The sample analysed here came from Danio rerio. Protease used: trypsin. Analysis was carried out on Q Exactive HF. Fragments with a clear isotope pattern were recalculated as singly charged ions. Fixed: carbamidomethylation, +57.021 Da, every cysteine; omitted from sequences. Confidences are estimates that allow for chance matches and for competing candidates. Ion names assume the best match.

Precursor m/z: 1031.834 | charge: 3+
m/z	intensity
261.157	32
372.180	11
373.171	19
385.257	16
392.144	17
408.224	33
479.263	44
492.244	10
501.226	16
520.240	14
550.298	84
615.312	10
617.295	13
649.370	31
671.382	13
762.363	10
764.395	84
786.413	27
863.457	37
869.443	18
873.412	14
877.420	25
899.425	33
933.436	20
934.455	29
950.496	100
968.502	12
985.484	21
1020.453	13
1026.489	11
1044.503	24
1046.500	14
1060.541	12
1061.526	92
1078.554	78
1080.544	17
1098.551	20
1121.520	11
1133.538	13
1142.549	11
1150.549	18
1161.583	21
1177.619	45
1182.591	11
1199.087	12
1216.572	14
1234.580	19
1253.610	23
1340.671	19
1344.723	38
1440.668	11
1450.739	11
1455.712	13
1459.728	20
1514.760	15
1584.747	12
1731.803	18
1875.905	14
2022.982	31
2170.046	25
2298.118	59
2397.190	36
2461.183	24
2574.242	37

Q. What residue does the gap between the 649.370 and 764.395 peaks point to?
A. Spacing 115.025 -> aspartate (D), residue mass 115.027.

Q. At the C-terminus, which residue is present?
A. Lysine [K].

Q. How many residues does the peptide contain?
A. A total of 27 residues.

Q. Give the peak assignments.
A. {"y2 +NK": 261.157, "y3 +F": 408.224, "y4 +A": 479.263, "y5 +A": 550.298, "y6 +V": 649.370, "y7 +D": 764.395, "y8 +V": 863.457, "y9 +S": 950.496, "y10 +Q": 1078.554, "y11 +V": 1177.619, "y12 +Y": 1340.671, "y13 +D": 1455.712, "y14 +E": 1584.747, "y15 +F": 1731.803, "y21": 2461.183, "y22 +L": 2574.242, "b4": 373.171, "b5 +F": 520.240, "b7 +LE": 762.363, "b9 +EE": 1020.453, "b10 +I": 1133.538, "b11 +T": 1234.580, "b15²⁺": 877.420, "y10-H2O": 1060.541, "y10-NH3": 1061.526, "b6-H2O": 615.312, "b8-H2O": 873.412, "b11-H2O": 1216.572, "a5": 492.244, "int(FED)": 392.144}

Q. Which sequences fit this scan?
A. VGTDFLEEEITKFEDYVQSVDVAAFNK, almost certain

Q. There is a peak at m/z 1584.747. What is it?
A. The ion at m/z 1584.747 is y14, corresponding to the last 14 residues (EDYVQSVDVAAFNK), charge 1+.

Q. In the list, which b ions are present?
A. b4, b5, b7, b9, b10, b11 and b15.

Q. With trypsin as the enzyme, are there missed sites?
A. The number of missed sites is 1: after K12.